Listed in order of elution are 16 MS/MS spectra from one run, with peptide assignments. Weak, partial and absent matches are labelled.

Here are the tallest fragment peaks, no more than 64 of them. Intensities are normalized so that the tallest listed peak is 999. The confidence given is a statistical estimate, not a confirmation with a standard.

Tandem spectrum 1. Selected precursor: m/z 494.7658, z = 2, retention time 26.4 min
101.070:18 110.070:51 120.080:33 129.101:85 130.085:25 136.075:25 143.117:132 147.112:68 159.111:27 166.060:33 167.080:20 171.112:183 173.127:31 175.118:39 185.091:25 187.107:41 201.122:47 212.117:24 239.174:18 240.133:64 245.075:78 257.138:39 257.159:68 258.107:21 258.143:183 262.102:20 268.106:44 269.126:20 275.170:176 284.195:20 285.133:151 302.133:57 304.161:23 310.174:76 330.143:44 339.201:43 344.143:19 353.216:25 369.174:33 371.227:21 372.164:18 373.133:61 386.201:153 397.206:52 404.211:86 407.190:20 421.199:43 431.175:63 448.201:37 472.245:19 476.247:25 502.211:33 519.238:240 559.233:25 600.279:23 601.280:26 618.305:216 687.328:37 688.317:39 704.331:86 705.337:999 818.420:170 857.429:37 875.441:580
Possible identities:
1) LGISVDEQK (almost certain, 99%)
Ions assigned:
101.07  immonium Q
129.10  y1-H2O
130.09  y1-NH3
143.12  a2
147.11  y1
159.11  int(SV-CO)
171.11  b2
173.13  int(IS-CO)
187.11  int(SV)
201.12  int(IS)
245.08  int(DE)
257.16  y2-H2O
258.11  int(EQ)
258.14  y2-NH3
275.17  y2
284.20  b3
302.13  int(SVD)
344.14  int(VDE)
353.22  b4-H2O
371.23  b4
373.13  int(DEQ)
386.20  y3-H2O
404.21  y3
431.18  int(SVDE)
502.21  y4-NH3
519.24  y4
601.28  y5-NH3
618.31  y5
687.33  y6-H2O
688.32  y6-NH3
705.34  y6
818.42  y7
857.43  y8-H2O
875.44  y8

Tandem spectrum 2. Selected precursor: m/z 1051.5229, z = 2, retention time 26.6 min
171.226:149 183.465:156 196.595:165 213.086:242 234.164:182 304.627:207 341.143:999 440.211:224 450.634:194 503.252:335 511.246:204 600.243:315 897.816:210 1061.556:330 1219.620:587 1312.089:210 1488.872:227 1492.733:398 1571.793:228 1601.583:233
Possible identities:
1) VAPDQVC[Carbamidomethyl]ISATVETKGNNAK (highly likely, 90%)
Ions assigned:
341.14  int(PDQ)
440.21  int(PDQV)
503.25  y5
511.25  b5
600.24  int(PDQVC[Carbamidomethyl])
1061.56  y10
1219.62  y12
1492.73  y14

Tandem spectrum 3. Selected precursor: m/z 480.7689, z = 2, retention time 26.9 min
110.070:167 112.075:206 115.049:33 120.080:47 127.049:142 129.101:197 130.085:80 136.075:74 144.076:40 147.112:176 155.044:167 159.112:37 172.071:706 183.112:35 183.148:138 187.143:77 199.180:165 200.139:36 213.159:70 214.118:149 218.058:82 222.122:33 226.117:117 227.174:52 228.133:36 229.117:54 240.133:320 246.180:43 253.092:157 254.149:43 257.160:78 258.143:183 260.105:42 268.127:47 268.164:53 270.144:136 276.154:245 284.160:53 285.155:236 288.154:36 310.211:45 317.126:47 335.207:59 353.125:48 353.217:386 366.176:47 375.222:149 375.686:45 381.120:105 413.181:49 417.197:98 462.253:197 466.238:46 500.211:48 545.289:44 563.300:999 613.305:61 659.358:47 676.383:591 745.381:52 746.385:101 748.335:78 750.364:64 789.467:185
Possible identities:
1) GNLITSVEK (almost certain, 99%)
Ions assigned:
129.10  y1-H2O
130.09  y1-NH3
144.08  a2
147.11  y1
155.04  b2-NH3
172.07  b2
199.18  int(LI-CO)
200.14  int(NL-CO)
227.17  int(LI)
228.13  int(NL)
229.12  int(VE)
257.16  a3
258.14  y2-H2O
268.13  b3-NH3
270.14  int(TSV-H2O)
276.15  y2
285.16  b3
288.15  int(TSV)
375.22  y3
417.20  int(TSVE)
462.25  y4
545.29  y5-H2O
563.30  y5
659.36  y6-NH3
676.38  y6
789.47  y7

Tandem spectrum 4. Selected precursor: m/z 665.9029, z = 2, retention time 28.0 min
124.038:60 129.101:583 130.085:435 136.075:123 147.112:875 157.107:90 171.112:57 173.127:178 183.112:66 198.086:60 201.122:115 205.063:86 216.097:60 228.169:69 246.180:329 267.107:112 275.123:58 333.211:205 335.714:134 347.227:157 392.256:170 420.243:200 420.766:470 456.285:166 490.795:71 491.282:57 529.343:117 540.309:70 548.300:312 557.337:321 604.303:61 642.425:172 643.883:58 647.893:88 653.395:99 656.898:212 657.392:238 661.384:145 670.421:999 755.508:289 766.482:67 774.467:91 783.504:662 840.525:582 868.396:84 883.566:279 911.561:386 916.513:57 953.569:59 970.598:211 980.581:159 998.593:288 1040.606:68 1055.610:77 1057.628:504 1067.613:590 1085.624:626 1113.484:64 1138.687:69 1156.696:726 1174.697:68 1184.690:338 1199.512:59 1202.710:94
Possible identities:
1) RITSVLIGASSVK (almost certain, 99%)
Ions assigned:
129.10  y1-H2O
130.09  y1-NH3
147.11  y1
171.11  int(IG)
198.09  int(GAS-H2O)
216.10  int(GAS)
228.17  y2-H2O
246.18  y2
333.21  y3
335.71  b6^2
392.26  b7^2
420.24  y4
420.77  b8^2
456.29  b9^2
490.80  b10-H2O^2
491.28  y5
529.34  a5
540.31  b5-NH3
548.30  y6
557.34  b5
642.43  a6
653.40  b6-NH3
656.90  p-H2O^2
657.39  p-NH3^2
661.38  y7
670.42  b6
755.51  a7
766.48  b7-NH3
774.47  y8
783.50  b7
840.53  b8
883.57  a9
911.56  b9
970.60  a10
980.58  b10-H2O
998.59  b10
1057.63  a11
1067.61  b11-H2O
1085.62  b11
1156.70  y12-H2O
1174.70  y12
1184.69  b12

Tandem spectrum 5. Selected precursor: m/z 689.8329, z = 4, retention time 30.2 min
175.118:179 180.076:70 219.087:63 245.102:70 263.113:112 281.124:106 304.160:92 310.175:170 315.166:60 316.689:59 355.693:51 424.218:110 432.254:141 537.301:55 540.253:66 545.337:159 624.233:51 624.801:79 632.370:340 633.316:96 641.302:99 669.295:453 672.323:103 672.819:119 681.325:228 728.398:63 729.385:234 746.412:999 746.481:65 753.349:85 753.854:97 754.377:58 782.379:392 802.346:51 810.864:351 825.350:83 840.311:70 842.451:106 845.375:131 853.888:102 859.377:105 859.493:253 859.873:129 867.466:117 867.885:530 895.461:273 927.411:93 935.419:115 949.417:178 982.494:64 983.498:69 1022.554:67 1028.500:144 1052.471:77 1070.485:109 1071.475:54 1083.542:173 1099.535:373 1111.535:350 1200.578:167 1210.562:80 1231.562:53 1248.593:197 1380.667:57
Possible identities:
1) RYGYEIISEHQEDNYINSLKER (almost certain, 99%)
Ions assigned:
175.12  y1
304.16  y2
315.17  int(INS)
316.69  y5^2
432.25  y3
540.25  b4
545.34  y4
624.80  b10^2
632.37  y5
641.30  a5
669.30  b5
728.40  y6-H2O
729.39  y6-NH3
746.41  y6
753.35  b12^2
753.85  b12^2 13C
782.38  b6
802.35  b13-NH3^2
810.86  b13^2
859.38  b14-NH3^2
859.49  y7
859.87  b14-NH3^2 13C
867.47  a7
867.89  b14^2
895.46  b7
949.42  b15^2
982.49  b8
983.50  b8 13C
1022.55  y8
1083.54  a9
1111.54  b9
1210.56  y20-NH3^2
1231.56  b10-NH3
1248.59  b10
1380.67  y11

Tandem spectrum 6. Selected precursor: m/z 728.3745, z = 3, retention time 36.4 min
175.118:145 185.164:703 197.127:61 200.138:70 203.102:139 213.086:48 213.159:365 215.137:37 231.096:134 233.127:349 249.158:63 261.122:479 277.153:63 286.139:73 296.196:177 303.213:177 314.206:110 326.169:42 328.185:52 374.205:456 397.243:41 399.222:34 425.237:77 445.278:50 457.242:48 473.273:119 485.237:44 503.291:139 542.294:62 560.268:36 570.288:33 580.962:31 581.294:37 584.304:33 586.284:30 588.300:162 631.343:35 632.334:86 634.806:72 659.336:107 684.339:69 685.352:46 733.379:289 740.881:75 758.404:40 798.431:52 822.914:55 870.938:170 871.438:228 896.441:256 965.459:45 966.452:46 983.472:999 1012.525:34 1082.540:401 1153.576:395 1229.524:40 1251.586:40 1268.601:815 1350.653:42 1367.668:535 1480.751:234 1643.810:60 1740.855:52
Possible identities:
1) VLTEPYLVDAVSYTEAEKR (almost certain, 99%)
Ions assigned:
175.12  y1
185.16  a2
197.13  int(LT-H2O)
203.10  int(TE-CO)
213.09  int(TE-H2O)
213.16  b2
215.14  int(LT)
231.10  int(TE)
233.13  int(PY-CO)
249.16  int(YL-CO)
261.12  int(PY)
277.15  int(YL)
286.14  int(VDA)
296.20  b3-H2O
303.21  y2
314.21  b3
328.19  int(LVD)
374.21  int(PYL)
399.22  int(LVDA)
425.24  b4-H2O
473.27  int(PYLV)
503.29  y4
588.30  int(PYLVD)
632.33  y5
634.81  y11^2
659.34  int(PYLVDA)
684.34  y12^2
685.35  b6-H2O
733.38  y6
740.88  y13^2
798.43  b7-H2O
870.94  y15^2
871.44  y15^2 13C
896.44  y7
965.46  y8-H2O
966.45  y8-NH3
983.47  y8
1012.53  b9-H2O
1082.54  y9
1153.58  y10
1251.59  y11-NH3
1268.60  y11
1350.65  y12-NH3
1367.67  y12
1480.75  y13
1643.81  y14
1740.86  y15

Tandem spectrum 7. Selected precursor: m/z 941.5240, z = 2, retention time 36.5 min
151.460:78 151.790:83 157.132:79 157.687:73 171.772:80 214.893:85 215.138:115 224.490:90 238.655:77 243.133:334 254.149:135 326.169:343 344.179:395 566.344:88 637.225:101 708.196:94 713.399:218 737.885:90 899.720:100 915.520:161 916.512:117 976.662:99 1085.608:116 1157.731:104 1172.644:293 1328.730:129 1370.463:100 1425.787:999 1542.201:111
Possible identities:
1) LETIPGVSAVQIWGQKR (highly likely, 90%)
Ions assigned:
215.14  a2
243.13  b2
254.15  int(PGV)
326.17  b3-H2O
344.18  b3
713.40  y13^2
915.52  y7
1085.61  y9
1172.64  y10
1328.73  y12
1425.79  y13

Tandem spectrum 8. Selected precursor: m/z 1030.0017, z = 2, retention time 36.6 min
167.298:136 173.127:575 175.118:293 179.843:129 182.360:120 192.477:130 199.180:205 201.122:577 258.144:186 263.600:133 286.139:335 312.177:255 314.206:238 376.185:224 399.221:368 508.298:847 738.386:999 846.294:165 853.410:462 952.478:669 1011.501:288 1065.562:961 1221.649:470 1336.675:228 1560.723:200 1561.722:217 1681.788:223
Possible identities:
1) TVIFDM[Oxidation]DGVIVDTEPVHR (almost certain, 99%)
Ions assigned:
173.13  a2
175.12  y1
201.12  b2
312.18  y2
314.21  b3
376.19  int(IFD)
508.30  y4
738.39  y6
853.41  y7
952.48  y8
1065.56  y9
1221.65  y11
1336.68  y12

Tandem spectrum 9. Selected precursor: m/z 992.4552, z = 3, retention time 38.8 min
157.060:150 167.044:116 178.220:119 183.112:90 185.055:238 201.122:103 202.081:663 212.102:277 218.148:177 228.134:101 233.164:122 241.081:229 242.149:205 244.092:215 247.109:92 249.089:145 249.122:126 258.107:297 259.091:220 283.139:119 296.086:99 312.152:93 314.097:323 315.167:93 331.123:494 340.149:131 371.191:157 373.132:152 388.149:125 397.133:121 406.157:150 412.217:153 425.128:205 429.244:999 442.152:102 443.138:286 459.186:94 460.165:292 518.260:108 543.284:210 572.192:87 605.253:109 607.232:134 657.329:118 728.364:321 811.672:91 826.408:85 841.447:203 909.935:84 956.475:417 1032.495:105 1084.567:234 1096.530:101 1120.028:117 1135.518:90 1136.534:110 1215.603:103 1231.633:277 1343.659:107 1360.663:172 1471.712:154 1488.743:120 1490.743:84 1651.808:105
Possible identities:
1) SNEEFLQEVM[Oxidation]TYQEFKDLANNPNAK (almost certain, 99%)
Ions assigned:
185.06  b2-NH3
201.12  y2-NH3
202.08  b2
212.10  int(NP)
218.15  y2
241.08  int(EE-H2O)
242.15  int(LQ)
244.09  int(NE)
247.11  int(VM[Oxidation])
249.09  int(M[Oxidation]T)
258.11  int(QE)
259.09  int(EE)
283.14  int(PNA)
314.10  b3-NH3
315.17  y3-NH3
331.12  b3
371.19  int(LQE)
373.13  int(NEE)
388.15  int(EEF-H2O)
406.16  int(EEF)
412.22  y4-NH3
429.24  y4
442.15  b4-H2O
443.14  b4-NH3
460.17  b4
518.26  int(EFLQ)
543.28  y5
607.23  b5
657.33  y6
728.36  y7
826.41  y14^2
841.45  y8
956.48  y9
1084.57  y10
1231.63  y11
1343.66  y12-NH3
1471.71  y13-NH3
1488.74  y13
1651.81  y14

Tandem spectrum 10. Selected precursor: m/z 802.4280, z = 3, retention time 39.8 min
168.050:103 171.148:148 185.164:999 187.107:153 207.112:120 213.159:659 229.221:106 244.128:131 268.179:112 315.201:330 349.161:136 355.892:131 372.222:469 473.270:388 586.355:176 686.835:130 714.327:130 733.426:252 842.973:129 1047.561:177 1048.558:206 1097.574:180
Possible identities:
1) LVVSFDKLGDHFTNVFLTGPAK (highly likely, 90%)
Ions assigned:
185.16  a2
187.11  int(VS)
213.16  b2
244.13  int(DK)
315.20  y3
372.22  y4
473.27  y5
586.36  y6
733.43  y7

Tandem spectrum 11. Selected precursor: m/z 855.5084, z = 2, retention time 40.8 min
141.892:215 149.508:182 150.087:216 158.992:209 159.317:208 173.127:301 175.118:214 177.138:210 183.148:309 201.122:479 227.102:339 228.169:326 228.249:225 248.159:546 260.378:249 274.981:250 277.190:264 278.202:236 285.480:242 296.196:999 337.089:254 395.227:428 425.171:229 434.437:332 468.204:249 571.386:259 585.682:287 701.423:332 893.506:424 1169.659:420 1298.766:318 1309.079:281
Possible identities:
1) ISLVKYIVSNVVFTK (highly likely, 90%)
Ions assigned:
173.13  a2
201.12  b2
248.16  y2
296.20  b3-H2O
395.23  y3
893.51  y8
1169.66  y10
1298.77  b12-NH3

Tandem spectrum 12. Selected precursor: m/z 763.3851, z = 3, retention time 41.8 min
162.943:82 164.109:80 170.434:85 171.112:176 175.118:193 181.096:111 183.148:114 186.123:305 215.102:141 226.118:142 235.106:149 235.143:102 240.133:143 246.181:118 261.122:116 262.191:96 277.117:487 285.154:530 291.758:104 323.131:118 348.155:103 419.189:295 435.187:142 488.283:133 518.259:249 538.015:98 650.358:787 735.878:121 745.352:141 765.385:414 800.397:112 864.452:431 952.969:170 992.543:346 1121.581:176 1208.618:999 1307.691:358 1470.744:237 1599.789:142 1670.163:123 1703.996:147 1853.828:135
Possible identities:
1) LGNVSAFEYVSEKVDGALSFR (almost certain, 99%)
Ions assigned:
171.11  b2
175.12  y1
215.10  int(VD)
235.11  int(SF)
277.12  int(FE)
285.15  b3
348.16  int(AFE)
435.19  int(SAFE)
650.36  y6
735.88  y13^2
765.39  y7
800.40  y14^2
864.45  y8
952.97  y17^2
992.54  y9
1121.58  y10
1208.62  y11
1307.69  y12
1470.74  y13
1599.79  y14

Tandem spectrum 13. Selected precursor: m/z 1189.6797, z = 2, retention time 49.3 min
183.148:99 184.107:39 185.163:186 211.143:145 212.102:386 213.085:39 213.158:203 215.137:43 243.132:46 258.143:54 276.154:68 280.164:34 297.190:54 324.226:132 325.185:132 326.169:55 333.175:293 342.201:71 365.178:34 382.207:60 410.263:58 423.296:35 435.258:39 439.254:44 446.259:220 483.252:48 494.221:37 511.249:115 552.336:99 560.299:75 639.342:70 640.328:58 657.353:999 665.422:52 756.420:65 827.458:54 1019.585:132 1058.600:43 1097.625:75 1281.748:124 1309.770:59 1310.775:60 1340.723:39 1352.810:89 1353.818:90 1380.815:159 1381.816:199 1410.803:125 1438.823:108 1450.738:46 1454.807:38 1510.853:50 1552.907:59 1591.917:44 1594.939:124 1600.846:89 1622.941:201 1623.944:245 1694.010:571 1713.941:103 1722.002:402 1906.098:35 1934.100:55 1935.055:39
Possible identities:
1) VLEPLIIFIRDEIAVPNIGEK (almost certain, 99%)
Ions assigned:
183.15  int(PL-CO)
184.11  int(PN-CO)
185.16  a2
211.14  int(PL)
212.10  int(PN)
213.16  b2
215.14  int(LE-CO)
243.13  int(LE)
258.14  y2-H2O
276.15  y2
324.23  int(PLI)
325.19  int(PNI)
333.18  y3
342.20  b3
382.21  int(AVPN)
439.25  b4
446.26  y4
511.25  int(PNIGE)
552.34  b5
560.30  y5
639.34  y6-H2O
640.33  y6-NH3
657.35  y6
665.42  b6
756.42  y7
827.46  y8
1309.77  b11
1310.78  b11 13C
1438.82  b12
1594.94  a14
1622.94  b14
1623.94  b14 13C
1694.01  a15
1713.94  y15
1722.00  b15

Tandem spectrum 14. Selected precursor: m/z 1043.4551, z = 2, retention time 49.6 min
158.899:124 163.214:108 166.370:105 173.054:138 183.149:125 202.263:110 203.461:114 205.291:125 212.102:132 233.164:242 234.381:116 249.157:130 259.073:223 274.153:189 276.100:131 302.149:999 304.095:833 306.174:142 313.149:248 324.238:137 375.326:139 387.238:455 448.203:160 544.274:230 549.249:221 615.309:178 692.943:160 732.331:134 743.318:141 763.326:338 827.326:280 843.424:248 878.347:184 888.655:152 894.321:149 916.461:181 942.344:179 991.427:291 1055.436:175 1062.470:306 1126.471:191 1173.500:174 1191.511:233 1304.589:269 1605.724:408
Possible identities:
1) DGMIPGFIEALDM[Oxidation]MTDGEK (about even, 50%)
2) DGMIPGFIEALDMM[Oxidation]TDGEK (about even, 40%)
Same sequence; the site is what is uncertain.
Ions assigned, taking the likeliest candidate:
173.05  b2
276.10  a3
302.15  int(PGF)
304.10  b3
448.20  y4
544.27  int(PGFIE)
549.25  y5
615.31  int(PGFIEA)
763.33  y7-CH4SO
827.33  y7
878.35  y8-CH4SO
942.34  y8
1055.44  y9
1062.47  y10-CH4SO
1126.47  y10
1191.51  y11-CH4SO

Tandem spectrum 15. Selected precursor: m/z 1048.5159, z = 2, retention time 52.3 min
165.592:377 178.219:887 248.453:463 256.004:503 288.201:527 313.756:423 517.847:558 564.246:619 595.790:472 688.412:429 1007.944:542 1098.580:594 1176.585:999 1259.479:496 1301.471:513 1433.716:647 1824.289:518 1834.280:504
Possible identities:
1) [Acetyl]-M[Oxidation]NIFVGSLPFSIEEADLR (about even, 60%)
2) something else (about even, 40%)
Ions assigned:
288.20  y2
564.25  b4
1176.59  y10
1433.72  y13

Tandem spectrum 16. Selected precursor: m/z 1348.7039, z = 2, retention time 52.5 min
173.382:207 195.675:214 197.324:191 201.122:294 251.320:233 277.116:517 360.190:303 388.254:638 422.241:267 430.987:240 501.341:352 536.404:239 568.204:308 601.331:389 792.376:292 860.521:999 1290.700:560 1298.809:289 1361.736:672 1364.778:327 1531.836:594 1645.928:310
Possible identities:
1) FEISSLDM[Oxidation]IIGIAASGNTPYVLGALK (highly likely, 90%)
Ions assigned:
201.12  int(IS)
277.12  b2
360.19  int(PYV)
388.25  y4
501.34  y5
601.33  int(PYVLGA)
792.38  b7
860.52  y8
1290.70  y13
1361.74  y14
1531.84  y16

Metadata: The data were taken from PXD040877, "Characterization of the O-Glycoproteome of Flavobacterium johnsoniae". The sample was sourced from Flavobacterium johnsoniae UW101. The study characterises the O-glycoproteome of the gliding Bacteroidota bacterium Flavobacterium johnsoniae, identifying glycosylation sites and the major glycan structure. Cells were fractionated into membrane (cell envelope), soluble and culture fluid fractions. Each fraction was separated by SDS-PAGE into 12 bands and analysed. Conditions of this sample: strain: UW101; material: soluble fraction; extract: SDS-PAGE gel bands, trypsin digest. Peptides were generated by digestion with trypsin. Measurements were performed with Orbitrap Fusion Lumos as the instrument.